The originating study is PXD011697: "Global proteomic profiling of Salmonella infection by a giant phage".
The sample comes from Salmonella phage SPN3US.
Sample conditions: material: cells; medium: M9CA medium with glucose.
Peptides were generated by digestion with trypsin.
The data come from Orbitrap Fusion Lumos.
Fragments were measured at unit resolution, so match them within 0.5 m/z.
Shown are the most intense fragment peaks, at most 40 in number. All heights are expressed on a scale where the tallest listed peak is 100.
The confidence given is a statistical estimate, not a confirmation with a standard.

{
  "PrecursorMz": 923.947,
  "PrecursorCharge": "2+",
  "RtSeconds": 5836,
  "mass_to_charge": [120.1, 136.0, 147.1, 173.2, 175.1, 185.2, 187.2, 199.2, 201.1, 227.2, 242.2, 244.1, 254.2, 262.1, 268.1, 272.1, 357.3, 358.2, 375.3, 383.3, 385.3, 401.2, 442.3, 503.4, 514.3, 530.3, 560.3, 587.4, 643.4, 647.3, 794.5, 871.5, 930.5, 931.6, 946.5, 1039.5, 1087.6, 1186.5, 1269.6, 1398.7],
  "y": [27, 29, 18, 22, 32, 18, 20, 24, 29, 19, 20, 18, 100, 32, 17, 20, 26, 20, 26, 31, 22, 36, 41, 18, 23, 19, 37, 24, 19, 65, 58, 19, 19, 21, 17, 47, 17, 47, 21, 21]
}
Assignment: GTIIEM(ox)FNMFSGGALSR [0.99]
Modified residues: oxidation on M6; Share of listed intensity explained: 56%; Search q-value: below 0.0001; Precursor neutral mass: 1845.879 Da; Order not fixed by the main ion series: G1-I3, N8-M9, G13-A14
Fragment assignments: imm. F (120.1) | y1 (175.1) | a3 or y2-H2O (244.1) | b3-H2O (254.2) | y2 (262.1) | b3 (272.1) | a4 (357.3) | y3 (375.3) | b4 (385.3) | y5 (503.4) | b5 (514.3) | y6 (560.3) | b6-H2O (643.4) | y7 (647.3) | y8 (794.5) | y10 (1039.5) | y11 (1186.5) | b11-H2O (1269.6)